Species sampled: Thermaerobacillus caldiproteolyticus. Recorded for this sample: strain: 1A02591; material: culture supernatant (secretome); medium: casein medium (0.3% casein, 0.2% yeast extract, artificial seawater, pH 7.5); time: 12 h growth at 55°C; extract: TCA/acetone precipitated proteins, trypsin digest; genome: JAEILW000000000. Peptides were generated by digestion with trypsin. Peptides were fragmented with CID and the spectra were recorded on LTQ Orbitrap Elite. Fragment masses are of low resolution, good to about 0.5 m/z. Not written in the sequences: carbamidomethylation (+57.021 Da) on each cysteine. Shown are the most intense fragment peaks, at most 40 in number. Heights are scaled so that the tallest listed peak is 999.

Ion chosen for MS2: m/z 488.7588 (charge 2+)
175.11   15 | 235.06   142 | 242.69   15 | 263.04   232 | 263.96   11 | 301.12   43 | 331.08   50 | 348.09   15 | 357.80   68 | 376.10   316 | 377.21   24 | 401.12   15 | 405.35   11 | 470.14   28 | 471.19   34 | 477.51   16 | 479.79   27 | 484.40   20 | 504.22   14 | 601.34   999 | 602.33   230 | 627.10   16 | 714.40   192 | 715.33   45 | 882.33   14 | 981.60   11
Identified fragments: {"y1 +R": 175.11, "y5": 601.34, "y5^2+": 301.12, "y6 +L": 714.40, "y6^2+": 357.80, "b2 +DF": 263.04, "b3 +L": 376.10, "a2": 235.06, "p-H2O^2+": 479.79, "b3 isotope": 377.21, "y5 isotope": 602.33, "y6 isotope": 715.33}
Best candidate: DFLPVTER [almost certain]
Chemical formula: C44H69N11O14; Calculated monoisotopic mass: 975.5025 Da; Precursor error: +0.5 ppm; Intensity explained: 90%; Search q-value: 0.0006; Protein's organism: Thermaerobacillus caldiproteolyticus; Residues whose order the peaks leave open: D1-F2, P4-E7